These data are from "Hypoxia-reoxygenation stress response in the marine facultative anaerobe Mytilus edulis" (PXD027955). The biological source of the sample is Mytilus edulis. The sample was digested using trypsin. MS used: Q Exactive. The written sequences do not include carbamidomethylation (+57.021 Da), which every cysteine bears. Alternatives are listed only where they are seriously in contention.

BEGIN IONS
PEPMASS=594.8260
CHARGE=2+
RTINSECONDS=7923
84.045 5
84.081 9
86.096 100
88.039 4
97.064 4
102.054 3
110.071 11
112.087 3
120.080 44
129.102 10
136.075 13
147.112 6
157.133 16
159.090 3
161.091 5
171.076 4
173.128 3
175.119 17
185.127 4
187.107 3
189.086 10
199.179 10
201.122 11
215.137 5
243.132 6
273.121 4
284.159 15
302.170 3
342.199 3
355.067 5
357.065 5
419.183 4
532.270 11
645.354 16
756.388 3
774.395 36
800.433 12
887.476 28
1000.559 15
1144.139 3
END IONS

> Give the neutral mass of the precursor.
That works out to 1187.637 Da: (m/z − 1.00728) × 2.

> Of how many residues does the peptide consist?
The peptide is 10 residues long.

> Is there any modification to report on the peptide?
No modifications to list.

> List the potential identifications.
1. TSLLELIEDR (99%)

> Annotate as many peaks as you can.
immonium E-H2O = 84.05, immonium L/I = 86.10, immonium D = 88.04, immonium E = 102.05, immonium R-NH3 = 112.09, a2 = 161.09, b2-H2O = 171.08, int SL-CO = 173.13, y1 = 175.12, b2 = 189.09, int SL = 201.12, int LE-CO = 215.14, int LE = 243.13, y2-NH3 = 273.12, b3-H2O = 284.16, b3 = 302.17, y3 = 419.18, y4 = 532.27, y5 = 645.35, y6-H2O = 756.39, y6 = 774.40, y7 = 887.48, y8 = 1000.56

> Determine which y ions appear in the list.
y1, y3, y4, y5, y6, y7 and y8.